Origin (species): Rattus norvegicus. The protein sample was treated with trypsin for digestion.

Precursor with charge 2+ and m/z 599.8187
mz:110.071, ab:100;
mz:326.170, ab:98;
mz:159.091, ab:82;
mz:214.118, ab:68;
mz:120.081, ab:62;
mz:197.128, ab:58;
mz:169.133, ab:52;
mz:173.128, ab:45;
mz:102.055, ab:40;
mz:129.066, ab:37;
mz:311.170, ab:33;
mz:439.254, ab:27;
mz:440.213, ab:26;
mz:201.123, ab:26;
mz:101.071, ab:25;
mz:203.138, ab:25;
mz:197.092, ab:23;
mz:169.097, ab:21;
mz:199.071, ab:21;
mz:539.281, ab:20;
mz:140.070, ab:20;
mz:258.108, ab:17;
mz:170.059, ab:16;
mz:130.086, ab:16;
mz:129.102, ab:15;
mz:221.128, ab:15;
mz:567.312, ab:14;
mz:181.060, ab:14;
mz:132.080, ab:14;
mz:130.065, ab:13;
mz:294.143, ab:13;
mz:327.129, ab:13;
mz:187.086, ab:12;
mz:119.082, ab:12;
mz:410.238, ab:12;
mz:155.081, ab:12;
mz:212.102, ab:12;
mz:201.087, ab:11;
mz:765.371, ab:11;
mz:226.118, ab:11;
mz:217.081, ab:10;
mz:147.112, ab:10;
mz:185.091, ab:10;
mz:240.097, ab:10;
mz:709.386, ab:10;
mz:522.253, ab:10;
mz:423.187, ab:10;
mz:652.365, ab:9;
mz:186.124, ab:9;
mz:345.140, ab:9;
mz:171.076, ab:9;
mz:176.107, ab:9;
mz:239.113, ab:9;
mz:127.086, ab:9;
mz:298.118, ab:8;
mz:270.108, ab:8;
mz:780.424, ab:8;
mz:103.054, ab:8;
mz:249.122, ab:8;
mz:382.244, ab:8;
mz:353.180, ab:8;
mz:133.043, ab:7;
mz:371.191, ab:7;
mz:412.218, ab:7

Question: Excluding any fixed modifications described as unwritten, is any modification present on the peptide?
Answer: No reportable modification.

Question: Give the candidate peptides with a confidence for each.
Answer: VNPVEIGAESLA, confident, 99%

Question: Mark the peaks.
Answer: imm. E 102.06, a(2) 186.12, b(2)-NH3 197.09, y(2) 203.14, b(2) 214.12, b(3)-NH3 294.14, b(3) 311.17, a(4) 382.24, b(4) 410.24, b(5)-NH3 522.25, b(5) 539.28, b(6) 652.37, b(7) 709.39, b(8) 780.42

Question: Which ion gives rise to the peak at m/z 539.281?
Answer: The ion b(5) accounts for m/z 539.281: the first 5 residues (VNPVE), charge 1+.